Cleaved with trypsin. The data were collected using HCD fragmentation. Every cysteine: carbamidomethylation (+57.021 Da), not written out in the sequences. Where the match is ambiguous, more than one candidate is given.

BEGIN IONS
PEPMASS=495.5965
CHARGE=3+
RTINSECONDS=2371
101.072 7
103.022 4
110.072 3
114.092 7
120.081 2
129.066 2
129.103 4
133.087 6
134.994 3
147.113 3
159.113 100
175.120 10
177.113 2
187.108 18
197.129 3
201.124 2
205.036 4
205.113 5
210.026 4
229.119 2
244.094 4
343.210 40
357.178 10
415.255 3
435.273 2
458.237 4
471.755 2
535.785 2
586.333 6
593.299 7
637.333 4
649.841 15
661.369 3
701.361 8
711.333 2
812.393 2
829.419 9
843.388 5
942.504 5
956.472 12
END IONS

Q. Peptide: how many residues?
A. 13 residues.

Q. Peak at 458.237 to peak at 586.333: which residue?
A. Observed 128.096, residue mass 128.095, matched to lysine (K).

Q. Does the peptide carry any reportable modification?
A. No, none to report.

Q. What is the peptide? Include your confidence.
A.
1) SVLDQLQDKDPAR: 99%

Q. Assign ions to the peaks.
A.
- immonium Q, 101.072
- a2, 159.113
- y1, 175.120
- b2, 187.108
- internal LD-CO, 201.124
- internal LD, 229.119
- internal DQ, 244.094
- y3, 343.210
- internal LDQ, 357.178
- y4, 458.237
- y8++, 471.755
- y9++, 535.785
- y5, 586.333
- y10++, 593.299
- y11++, 649.841
- y6, 701.361
- y7-NH3, 812.393
- y7, 829.419
- y8, 942.504

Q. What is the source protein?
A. Bromodomain-containing protein 1 (BRD1, O95696), residues 573 to 585.